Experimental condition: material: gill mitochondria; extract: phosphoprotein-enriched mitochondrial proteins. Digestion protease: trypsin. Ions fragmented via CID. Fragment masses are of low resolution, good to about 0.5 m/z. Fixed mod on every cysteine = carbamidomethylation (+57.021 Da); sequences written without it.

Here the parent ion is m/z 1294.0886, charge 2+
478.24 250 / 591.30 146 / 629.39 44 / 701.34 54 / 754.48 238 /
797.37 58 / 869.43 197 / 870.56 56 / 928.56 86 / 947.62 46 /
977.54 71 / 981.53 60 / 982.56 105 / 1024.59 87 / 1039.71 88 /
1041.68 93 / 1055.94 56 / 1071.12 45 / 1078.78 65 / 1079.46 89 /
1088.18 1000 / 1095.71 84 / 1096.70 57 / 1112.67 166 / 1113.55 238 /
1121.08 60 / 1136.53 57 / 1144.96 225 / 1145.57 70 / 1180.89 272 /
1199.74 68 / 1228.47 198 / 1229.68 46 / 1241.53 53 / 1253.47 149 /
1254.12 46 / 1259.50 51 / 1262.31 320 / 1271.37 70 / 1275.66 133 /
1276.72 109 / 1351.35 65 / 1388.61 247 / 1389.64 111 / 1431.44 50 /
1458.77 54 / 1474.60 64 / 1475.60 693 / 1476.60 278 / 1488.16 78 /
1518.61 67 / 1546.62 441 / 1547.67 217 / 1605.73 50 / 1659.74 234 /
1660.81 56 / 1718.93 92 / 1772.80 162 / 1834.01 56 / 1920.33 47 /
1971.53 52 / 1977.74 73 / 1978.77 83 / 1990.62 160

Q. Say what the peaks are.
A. y4 at 478.24; y5 at 591.30; y6 at 754.48; y7 at 869.43; y8 at 982.56; y9 at 1113.55; y10 at 1228.47; y11 at 1388.61; y12 at 1475.60; y13 at 1546.62; y14 at 1659.74; y15 at 1772.80; y18(2+) at 1039.71; y19(2+) at 1088.18; y20(2+) at 1144.96; y21(2+) at 1180.89; b9 at 928.56; b10 at 1041.68; b11 at 1112.67; b12 at 1199.74; b14 at 1474.60; b15 at 1605.73; b16 at 1718.93; b17 at 1834.01; b8-H2O at 797.37; b10-NH3 at 1024.59; y7+i at 870.56; y11+i at 1389.64; y12+i at 1476.60; y13+i at 1547.67; y14+i at 1660.81

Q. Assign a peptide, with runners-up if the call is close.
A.
1. NIANPTGM(+15.99)LLASCDMLDYIGCNK - 99%

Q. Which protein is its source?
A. Isopropylmalate dehydrogenase-like domain-containing protein (A0A8W8LKX5), residues 297 to 319 (other genes whose proteins hold it: 3).

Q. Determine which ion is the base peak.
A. m/z 1088.18 represents y19(2+), namely the last 19 residues (PTGMLLASCDMLDYIGCNK), charge 2+.